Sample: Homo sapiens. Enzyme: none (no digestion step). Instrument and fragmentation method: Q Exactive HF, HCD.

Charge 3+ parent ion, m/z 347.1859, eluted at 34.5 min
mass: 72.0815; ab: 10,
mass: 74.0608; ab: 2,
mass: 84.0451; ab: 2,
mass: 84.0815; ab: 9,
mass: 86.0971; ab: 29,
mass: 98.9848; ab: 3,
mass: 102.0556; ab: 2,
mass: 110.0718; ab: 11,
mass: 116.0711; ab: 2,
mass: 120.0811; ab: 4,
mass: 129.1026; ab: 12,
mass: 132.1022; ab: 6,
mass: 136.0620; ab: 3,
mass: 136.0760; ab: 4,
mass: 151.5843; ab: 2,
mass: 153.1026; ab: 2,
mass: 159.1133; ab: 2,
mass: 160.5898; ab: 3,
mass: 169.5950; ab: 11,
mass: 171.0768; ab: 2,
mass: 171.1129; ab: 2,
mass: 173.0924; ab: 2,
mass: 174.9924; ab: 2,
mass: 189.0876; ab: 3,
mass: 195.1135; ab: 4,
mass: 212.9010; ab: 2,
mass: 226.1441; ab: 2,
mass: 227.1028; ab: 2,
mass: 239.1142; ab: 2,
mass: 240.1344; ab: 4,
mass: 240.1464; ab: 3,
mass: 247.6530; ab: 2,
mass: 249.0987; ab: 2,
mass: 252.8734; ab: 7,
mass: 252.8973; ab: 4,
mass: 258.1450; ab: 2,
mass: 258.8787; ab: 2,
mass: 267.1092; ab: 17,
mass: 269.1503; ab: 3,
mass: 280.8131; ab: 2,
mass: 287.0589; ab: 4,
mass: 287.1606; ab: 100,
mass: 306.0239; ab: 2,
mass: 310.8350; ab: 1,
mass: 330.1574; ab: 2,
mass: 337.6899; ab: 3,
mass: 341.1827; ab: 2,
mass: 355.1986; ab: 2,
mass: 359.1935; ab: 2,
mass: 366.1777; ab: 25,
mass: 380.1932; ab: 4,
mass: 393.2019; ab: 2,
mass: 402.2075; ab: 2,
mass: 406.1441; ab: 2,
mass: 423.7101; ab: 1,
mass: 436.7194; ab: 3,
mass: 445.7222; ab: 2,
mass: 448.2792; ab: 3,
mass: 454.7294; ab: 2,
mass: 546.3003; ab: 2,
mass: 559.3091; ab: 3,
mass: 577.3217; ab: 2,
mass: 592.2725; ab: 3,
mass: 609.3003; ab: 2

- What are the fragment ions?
  72.0815 -> imm. V | 74.0608 -> imm. T | 84.0451 -> imm. E-H2O | 84.0815 -> imm. K-NH3 | 86.0971 -> imm. L/I | 102.0556 -> imm. E | 110.0718 -> imm. H | 132.1022 -> y1 | 239.1142 -> a2 | 249.0987 -> b2-H2O | 267.1092 -> b2 | 337.6899 -> y6++ | 341.1827 -> p-H2O+++ | 355.1986 -> internal-PEK | 359.1935 -> internal-EKT | 366.1777 -> b3 | 402.2075 -> b7-H2O++ | 445.7222 -> b8-H2O++ | 448.2792 -> y4 | 454.7294 -> b8++ | 559.3091 -> y5-H2O | 577.3217 -> y5 | 592.2725 -> b5

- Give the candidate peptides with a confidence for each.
  HEVPEKTSI
Estimated probability: 0.99

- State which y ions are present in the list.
  y1, y4, y5 and y6.

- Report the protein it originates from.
  Centrosomal protein of 78 kDa (CEP78, Q5JTW2), residues 446 to 454.

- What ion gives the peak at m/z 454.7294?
  m/z 454.7294 is identified as b8++, representing the first 8 residues (HEVPEKTS), charge 2+.

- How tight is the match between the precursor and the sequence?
  Using the theoretical m/z of 347.1855, one obtains an error of +1.2 ppm.